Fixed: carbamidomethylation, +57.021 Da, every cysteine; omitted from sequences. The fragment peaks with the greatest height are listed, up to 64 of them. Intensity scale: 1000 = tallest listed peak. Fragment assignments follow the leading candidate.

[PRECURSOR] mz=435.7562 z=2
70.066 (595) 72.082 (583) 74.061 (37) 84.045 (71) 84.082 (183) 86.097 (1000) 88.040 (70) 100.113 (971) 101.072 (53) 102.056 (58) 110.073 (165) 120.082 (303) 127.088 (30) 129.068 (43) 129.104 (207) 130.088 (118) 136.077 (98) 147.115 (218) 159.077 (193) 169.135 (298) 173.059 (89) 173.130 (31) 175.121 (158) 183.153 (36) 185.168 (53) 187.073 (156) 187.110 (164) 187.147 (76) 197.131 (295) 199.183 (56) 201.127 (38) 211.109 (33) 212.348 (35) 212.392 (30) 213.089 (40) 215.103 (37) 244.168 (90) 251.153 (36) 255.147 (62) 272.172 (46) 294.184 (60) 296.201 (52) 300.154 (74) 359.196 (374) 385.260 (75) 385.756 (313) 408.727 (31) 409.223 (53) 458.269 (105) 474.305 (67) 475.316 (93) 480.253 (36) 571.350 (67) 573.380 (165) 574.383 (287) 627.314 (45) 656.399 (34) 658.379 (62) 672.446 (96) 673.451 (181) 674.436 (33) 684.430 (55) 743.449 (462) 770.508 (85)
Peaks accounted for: y1 at 147.115, y3 at 359.196, y4 at 458.269, y5 at 571.350, y6 at 684.430, b2 at 187.073, b3 at 300.154, y1-H2O at 129.104, y1-NH3 at 130.088, a1 at 88.040, a2 at 159.077, imm(P) at 70.066, imm(V) at 72.082, imm(K-NH3) at 84.082, imm(L/I) at 86.097
Call: DALLVPDK, probability 0.75
Precursor neutral mass: 869.498 Da

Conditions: The sample material stems from Homo sapiens. Experimental condition: strain: HK-2; material: cells; treatment: sodium oxalate. Protease for the digest: trypsin. Measured on Q Exactive (HCD).